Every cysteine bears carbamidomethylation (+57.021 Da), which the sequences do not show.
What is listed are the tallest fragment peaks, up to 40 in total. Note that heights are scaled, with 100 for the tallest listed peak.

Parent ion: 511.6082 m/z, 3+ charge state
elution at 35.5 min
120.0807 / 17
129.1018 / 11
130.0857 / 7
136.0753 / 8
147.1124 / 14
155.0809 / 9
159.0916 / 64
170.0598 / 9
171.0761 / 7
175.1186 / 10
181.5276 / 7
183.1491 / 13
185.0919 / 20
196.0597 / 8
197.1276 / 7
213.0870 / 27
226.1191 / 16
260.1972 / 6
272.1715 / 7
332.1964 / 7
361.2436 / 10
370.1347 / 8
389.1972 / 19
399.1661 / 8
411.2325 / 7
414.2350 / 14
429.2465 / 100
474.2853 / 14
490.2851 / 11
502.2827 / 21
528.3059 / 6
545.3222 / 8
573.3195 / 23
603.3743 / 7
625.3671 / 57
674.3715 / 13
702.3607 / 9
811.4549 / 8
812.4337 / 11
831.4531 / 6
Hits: {"RTMLAENNLETLK": "high"}
PTMs: none
Elemental formula: C64H113N19O22S
Theoretical neutral mass: 1531.8028 Da
Cleavages seen: 9 of 12
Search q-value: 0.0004
Taxon: Mus musculus
Neutral mass: 1531.803 Da
Residues whose order the peaks leave open: R1-M3
Marked peaks: 129.1018 y1-H2O | 130.0857 y1-NH3 | 147.1124 y1 | 260.1972 y2 | 361.2436 y3 | 389.1972 b3 | 474.2853 a4 | 490.2851 y4 | 502.2827 b4 | 545.3222 a5 | 573.3195 b5 | 603.3743 y5 | 702.3607 b6 | 831.4531 y7

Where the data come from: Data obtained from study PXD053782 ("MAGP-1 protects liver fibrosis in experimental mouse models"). The sample is from Mus musculus. Liver decellularized with NaCl then SDS and acetone wash; reduced, alkylated, PNGase F deglycosylated, digested with Lys-C and trypsin, C18 desalted; nanoLC on C18 column, Orbitrap Eclipse with FAIMS, label-free DDA with HCD. Sample details: material: liver extracellular matrix scaffold; genotype: wild type (Mfap2+/+ littermate); treatment: carbon tetrachloride (CCl4) injection; time: 8 weeks of CCl4; extract: decellularized insoluble matrix, in-solution digest. Digestion of the proteins employed trypsin. Fragmentation mode: HCD.